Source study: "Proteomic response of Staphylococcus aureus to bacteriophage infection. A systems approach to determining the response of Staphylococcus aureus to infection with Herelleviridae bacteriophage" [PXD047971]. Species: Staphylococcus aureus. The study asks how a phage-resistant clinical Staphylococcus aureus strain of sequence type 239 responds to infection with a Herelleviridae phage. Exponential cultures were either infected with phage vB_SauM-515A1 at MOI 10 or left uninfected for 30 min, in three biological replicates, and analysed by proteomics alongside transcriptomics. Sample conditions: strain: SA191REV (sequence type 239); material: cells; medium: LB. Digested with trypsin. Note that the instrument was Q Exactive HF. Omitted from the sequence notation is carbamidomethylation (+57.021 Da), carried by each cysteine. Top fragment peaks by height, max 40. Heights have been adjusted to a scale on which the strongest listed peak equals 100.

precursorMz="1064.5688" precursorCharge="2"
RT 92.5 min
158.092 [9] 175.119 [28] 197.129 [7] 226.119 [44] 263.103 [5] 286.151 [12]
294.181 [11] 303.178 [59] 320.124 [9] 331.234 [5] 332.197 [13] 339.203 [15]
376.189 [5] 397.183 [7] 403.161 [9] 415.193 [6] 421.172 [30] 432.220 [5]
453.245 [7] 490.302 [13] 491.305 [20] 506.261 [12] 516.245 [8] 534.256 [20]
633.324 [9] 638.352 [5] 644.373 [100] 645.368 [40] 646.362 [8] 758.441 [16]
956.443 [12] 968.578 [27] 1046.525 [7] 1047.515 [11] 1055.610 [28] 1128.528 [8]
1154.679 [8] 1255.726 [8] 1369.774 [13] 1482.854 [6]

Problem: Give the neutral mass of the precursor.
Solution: 2127.123 Da, the result of (m/z minus 1.00728) times 2.

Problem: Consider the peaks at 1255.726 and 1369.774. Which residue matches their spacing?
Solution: Delta = 114.048; match: asparagine (N) (residue mass 114.043).

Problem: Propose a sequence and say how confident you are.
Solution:
#1 FGDTPQINTVSPIIGQELAK (very strong)

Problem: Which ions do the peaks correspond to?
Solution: 331.234 y3, 758.441 y7, 968.578 y9, 1055.610 y10, 1154.679 y11, 1255.726 y12, 1369.774 y13, 1482.854 y14, 320.124 b3, 421.172 b4, 403.161 b4-H2O, 956.443 b9-H2O, 339.203 int(PQI), 453.245 int(PQIN), 638.352 int(PIIGQE)

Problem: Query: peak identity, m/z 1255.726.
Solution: You are looking at y12 at m/z 1255.726, which corresponds to the last 12 residues (TVSPIIGQELAK), charge 1+.

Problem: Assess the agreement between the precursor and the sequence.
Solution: Taking 1064.5679 as the calculated m/z, the error equals +0.9 ppm.